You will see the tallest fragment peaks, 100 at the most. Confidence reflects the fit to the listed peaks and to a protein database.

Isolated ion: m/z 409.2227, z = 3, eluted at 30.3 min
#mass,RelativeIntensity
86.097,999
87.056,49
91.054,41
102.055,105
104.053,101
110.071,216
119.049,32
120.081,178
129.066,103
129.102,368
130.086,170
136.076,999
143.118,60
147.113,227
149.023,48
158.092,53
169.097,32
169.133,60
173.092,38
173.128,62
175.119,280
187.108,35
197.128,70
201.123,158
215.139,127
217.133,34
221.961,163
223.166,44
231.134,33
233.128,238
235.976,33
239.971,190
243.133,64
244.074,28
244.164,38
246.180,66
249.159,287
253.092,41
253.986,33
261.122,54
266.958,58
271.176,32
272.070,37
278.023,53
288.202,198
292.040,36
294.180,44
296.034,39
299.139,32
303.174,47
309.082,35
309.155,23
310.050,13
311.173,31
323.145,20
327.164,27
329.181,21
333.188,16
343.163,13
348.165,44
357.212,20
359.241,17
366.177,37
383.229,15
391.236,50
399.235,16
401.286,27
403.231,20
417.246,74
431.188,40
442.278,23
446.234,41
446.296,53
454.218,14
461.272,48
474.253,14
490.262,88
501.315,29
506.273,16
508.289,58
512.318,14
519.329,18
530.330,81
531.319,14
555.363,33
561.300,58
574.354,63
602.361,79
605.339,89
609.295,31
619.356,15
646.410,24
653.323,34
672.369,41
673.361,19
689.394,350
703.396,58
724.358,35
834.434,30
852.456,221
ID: YIPYSTTRPK
Match probability: 98%
Modified residues: none
Calculated monoisotopic mass: 1224.6503 Da
Matched intensity: 44%
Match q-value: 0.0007
Species: Schistosoma mansoni
Matched peaks: 147.113 (y1), 244.164 (y2), 501.315 (y4), 602.361 (y5), 689.394 (y6), 852.456 (y7), 129.102 (y1-H2O), 130.086 (y1-NH3), 672.369 (y6-NH3), 249.159 (a2), 446.234 (STTR internal), 86.097 (imm(L/I)), 136.076 (imm(Y))

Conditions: organism=Schistosoma mansoni. Sample conditions: material: male posterior third (back end); time: adult, 45 days after mouse infection; sex: male. The proteins had been digested by trypsin.